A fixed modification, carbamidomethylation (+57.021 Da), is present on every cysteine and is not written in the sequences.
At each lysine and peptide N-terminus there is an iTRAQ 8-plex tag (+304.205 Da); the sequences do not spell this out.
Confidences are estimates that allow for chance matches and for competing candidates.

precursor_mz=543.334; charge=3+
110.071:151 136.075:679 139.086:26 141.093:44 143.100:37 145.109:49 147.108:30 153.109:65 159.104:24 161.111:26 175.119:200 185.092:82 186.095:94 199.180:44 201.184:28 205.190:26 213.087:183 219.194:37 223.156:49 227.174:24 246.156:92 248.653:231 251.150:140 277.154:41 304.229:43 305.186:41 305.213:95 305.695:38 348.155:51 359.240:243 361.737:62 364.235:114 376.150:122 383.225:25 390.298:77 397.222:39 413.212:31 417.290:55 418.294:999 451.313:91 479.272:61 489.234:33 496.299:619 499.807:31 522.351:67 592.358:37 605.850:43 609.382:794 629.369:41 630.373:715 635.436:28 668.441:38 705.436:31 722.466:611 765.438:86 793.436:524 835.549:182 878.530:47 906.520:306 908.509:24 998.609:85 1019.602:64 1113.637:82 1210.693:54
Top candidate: LPDYLILHLAR
Estimated confidence: 99%
Modified residues: only the fixed ones
Molecular formula: C70[13C]7H126N19[15N]O18
Cleavages seen: 10 of 10
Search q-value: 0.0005
Protein: Peptidase C19 ubiquitin carboxyl-terminal hydrolase domain-containing protein (PTTT1_LOCUS40927, A0A8J9SFJ4)
Protein positions: 82-92
Neutral mass: 1626.980 Da
Assigned peaks: {"110.07": "H immonium", "136.08": "Y immonium", "175.12": "y1", "185.09": "internal PD-CO", "199.18": "internal LI-CO", "213.09": "internal PD", "223.16": "internal LH-CO", "227.17": "internal LI", "246.16": "y2", "248.65": "y4²⁺", "251.15": "internal LH", "277.15": "internal YL", "305.21": "whole tag", "359.24": "y3", "361.74": "y6²⁺", "364.24": "internal ILH", "376.15": "internal PDY", "390.30": "a1", "418.29": "b1", "479.27": "y4-NH3", "489.23": "internal PDYL", "496.30": "y4", "499.81": "y8²⁺", "592.36": "y5-NH3", "605.85": "y10²⁺", "609.38": "y5", "630.37": "b3", "705.44": "y6-NH3", "722.47": "y6", "765.44": "a4", "793.44": "b4", "835.55": "y7", "878.53": "a5", "906.52": "b5", "998.61": "y8", "1019.60": "b6", "1113.64": "y9", "1210.69": "y10"}

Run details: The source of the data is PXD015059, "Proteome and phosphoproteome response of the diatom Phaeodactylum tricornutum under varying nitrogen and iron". organism=Phaeodactylum tricornutum. Experimental condition: material: cells. Proteins were proteolysed with trypsin. The mass spectrometer used for acquisition was LTQ Orbitrap Velos.